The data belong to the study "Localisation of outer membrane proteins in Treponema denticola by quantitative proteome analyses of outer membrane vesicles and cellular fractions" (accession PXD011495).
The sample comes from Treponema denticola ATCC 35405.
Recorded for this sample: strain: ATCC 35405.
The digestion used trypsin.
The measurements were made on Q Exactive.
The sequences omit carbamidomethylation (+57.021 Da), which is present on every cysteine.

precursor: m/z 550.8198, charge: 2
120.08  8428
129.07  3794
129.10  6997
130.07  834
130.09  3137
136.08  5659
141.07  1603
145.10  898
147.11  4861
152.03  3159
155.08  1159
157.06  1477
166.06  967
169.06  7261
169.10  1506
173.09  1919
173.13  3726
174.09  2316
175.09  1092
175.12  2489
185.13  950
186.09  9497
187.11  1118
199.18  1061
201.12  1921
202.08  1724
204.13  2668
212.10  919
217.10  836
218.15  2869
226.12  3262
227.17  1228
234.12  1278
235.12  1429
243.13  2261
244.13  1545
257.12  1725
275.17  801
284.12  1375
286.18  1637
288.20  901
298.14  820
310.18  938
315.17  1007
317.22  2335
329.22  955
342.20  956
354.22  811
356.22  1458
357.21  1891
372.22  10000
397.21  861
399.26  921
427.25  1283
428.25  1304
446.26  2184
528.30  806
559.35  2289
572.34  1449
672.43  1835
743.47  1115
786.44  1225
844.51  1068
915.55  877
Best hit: GQATALIEVAK 99%
Mods: none
Molecular formula: C48H85N13O16
Theoretical neutral mass: 1099.6237 Da
Precursor mass error: +1.2 ppm
Matched intensity: 45%
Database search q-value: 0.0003
Protein's organism: Treponema denticola
Residues the ladder does not order: G1-Q2
Assigned peaks: 129.10 y1-H2O, 130.09 y1-NH3, 147.11 y1, 169.06 b2-NH3, 186.09 b2, 201.12 y2-NH3, 218.15 y2, 226.12 internal-ATA-H2O, 244.13 internal-ATA, 257.12 b3, 286.18 internal-TAL, 317.22 y3, 342.20 internal-IEV, 356.22 internal-LIE, 357.21 internal-ATAL, 399.26 internal-TALI, 427.25 internal-ALIE, 428.25 y4-H2O, 446.26 y4, 559.35 y5, 672.43 y6, 743.47 y7, 844.51 y8, 915.55 y9
Another precursor seems to contribute: NSLDVSLPAGK, charge 2, m/z 550.80; its peaks: 202.08 b2, 204.13 y2, 275.17 y3, 372.22 y4, 572.34 y6, 786.44 y8